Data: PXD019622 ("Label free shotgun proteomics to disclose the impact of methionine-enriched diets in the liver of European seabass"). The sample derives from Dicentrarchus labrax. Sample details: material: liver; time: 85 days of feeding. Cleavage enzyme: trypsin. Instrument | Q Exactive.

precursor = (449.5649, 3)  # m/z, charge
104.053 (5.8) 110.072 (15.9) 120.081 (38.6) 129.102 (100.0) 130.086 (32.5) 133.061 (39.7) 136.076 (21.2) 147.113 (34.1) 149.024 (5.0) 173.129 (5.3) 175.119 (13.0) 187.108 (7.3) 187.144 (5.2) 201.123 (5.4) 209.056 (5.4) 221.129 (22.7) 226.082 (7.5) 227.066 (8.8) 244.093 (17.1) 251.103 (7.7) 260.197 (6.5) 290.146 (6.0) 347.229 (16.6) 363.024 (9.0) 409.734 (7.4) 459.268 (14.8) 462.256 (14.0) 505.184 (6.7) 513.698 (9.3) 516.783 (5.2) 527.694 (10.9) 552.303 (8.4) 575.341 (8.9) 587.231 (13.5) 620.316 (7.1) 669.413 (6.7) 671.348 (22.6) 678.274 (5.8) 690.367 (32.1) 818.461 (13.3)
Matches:
- DQADVKDLDSLK: almost certain
Formula: C56H95N15O23 | Calculated monoisotopic mass: 1345.6725 Da | Share of listed intensity explained: 53% | Cleavages seen: 10 of 11 | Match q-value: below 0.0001 | Protein's organism: Dicentrarchus labrax | Observed mass: 1345.673 Da
Peak assignments: 129.102 [y1-H2O], 130.086 [y1-NH3], 147.113 [y1], 226.082 [b2-H2O], 227.066 [b2-NH3], 244.093 [b2], 260.197 [y2], 347.229 [y3], 409.734 [y7++], 459.268 [y8++], 462.256 [y4], 516.783 [y9++], 552.303 [y10++], 575.341 [y5], 690.367 [y6], 818.461 [y7]